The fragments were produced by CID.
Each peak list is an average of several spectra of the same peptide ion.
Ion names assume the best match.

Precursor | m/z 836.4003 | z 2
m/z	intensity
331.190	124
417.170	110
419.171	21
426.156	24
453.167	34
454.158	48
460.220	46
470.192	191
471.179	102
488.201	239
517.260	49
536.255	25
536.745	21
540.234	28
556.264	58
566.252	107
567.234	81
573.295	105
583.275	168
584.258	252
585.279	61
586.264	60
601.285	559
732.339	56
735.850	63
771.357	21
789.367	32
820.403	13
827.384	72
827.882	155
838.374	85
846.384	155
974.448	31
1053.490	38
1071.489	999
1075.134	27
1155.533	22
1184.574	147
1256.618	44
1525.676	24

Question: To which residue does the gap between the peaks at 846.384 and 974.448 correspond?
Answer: Observed difference: 128.064. Matching residue: glutamine (Q). Residue mass: 128.059.

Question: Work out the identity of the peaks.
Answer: y3 = 331.19; y4 = 460.22; y5 = 517.26; y7 = 732.34; y8 = 789.37; y9 = 846.38; y10 = 974.45; y11 = 1071.49; y11^2 = 536.26; y12 = 1184.57; y15^2 = 735.85; b4 = 417.17; b5 = 488.20; b6 = 601.29; b12 = 1155.53; b16 = 1525.68; y8-18 = 771.36; y11-18 = 1053.49; b5-18 = 470.19; b5-17 = 471.18; b6-18 = 583.28; b6-17 = 584.26; a6 = 573.30; p-18^2 = 827.38; p-17^2 = 827.88

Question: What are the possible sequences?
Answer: NSNTALPQGGSQGEPSK - very strong

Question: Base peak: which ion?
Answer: Peak m/z 1071.489 -> y11: the last 11 residues (PQGGSQGEPSK), charge 1+.

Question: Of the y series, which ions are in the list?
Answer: y3, y4, y5, y7, y8, y9, y10, y11, y12 and y15.

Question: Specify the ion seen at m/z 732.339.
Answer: Assignment for m/z 732.339: y7, i.e. the last 7 residues (SQGEPSK), charge 1+.

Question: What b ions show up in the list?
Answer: b4, b5, b6, b12 and b16.